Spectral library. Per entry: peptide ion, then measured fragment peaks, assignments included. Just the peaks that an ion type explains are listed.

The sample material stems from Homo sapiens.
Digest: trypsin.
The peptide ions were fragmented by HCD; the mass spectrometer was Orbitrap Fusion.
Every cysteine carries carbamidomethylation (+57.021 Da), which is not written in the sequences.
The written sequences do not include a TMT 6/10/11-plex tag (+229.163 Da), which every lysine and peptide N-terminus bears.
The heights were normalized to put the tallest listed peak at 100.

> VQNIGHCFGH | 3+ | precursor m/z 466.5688
133.04 / 9 imm C(cam), 156.08 / 100 y1, 195.09 / 36 y2-H2O, 213.10 / 54 y2,
230.17 / 47 tag ion, 298.10 / 12 int(HC), 301.24 / 18 a1, 329.13 / 9 y5++,
329.24 / 50 b1, 355.12 / 26 int(GHC), 360.17 / 20 y3, 365.13 / 13 int(CFG),
439.76 / 14 b6++, 457.30 / 82 b2, 502.18 / 13 y4-H2O, 520.20 / 28 y4,
543.35 / 28 a3, 571.34 / 97 b3, 656.43 / 14 a4, 657.26 / 8 y5,
684.43 / 9 b4, 714.28 / 9 y6, 741.45 / 45 b5
Estimated confidence: 0.99

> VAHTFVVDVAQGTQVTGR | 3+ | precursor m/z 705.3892
120.08 / 32 imm F, 175.12 / 15 y1, 230.17 / 22 tag ion, 232.14 / 10 y2,
269.17 / 46 b3++, 310.69 / 100 b4-H2O++, 319.69 / 94 b4++, 329.24 / 9 b1,
333.19 / 12 y3, 384.22 / 42 b5-H2O++, 393.23 / 60 b5++, 400.27 / 29 b2,
432.26 / 9 y4, 442.76 / 43 b6++, 537.33 / 33 b3, 549.81 / 54 b8++,
620.37 / 10 b4-H2O, 638.38 / 22 b4, 661.36 / 11 y6, 718.38 / 44 y7,
785.45 / 14 b5, 829.42 / 16 y8-NH3, 846.44 / 32 y8, 884.52 / 10 b6,
917.48 / 51 y9, 1016.54 / 26 y10, 1098.62 / 10 b8, 1131.57 / 34 y11,
1230.64 / 22 y12
Estimated confidence: 0.99